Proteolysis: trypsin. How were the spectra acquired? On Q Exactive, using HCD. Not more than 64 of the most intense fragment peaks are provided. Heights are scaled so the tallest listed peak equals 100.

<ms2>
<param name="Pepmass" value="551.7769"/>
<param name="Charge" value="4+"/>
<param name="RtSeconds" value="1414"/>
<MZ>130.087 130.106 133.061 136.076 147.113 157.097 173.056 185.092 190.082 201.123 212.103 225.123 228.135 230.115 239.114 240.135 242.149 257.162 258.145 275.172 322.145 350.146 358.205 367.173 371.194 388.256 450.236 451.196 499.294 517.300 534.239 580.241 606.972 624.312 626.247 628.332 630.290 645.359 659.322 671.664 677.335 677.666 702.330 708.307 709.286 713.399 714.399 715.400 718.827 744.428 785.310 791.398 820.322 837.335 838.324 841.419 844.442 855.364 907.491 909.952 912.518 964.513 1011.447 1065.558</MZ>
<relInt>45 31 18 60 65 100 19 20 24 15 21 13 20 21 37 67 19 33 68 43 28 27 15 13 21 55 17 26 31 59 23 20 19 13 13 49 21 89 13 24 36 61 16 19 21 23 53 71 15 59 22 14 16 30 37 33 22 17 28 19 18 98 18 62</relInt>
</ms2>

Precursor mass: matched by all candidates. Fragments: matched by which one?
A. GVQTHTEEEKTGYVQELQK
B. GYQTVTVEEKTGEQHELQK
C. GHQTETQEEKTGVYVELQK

A. Series b and y, matched ions: 15 for A, 4 for B and 4 for C.

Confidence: almost certain
Fragment ions:
130.087 → y1-NH3+
136.076 → Imm-Y
147.113 → y1+
157.097 → b2+
212.103 → int(QT-H2O)
228.135 → int(VQ)
230.115 → int(QT)
239.114 → int(TH)
242.149 → int(LQ)
257.162 → a3+
258.145 → y2-NH3+
275.172 → y2+
367.173 → int(QTH)
371.194 → int(QEL)
388.256 → y3+
450.236 → int(KTGY)
499.294 → y4-H2O+
517.300 → y4+
606.972 → y15+++
624.312 → b6+
628.332 → y5-NH3+
645.359 → y5+
744.428 → y6+
841.419 → y14++
907.491 → y7+
909.952 → y15++
964.513 → y8+
1011.447 → b9+
1065.558 → y9+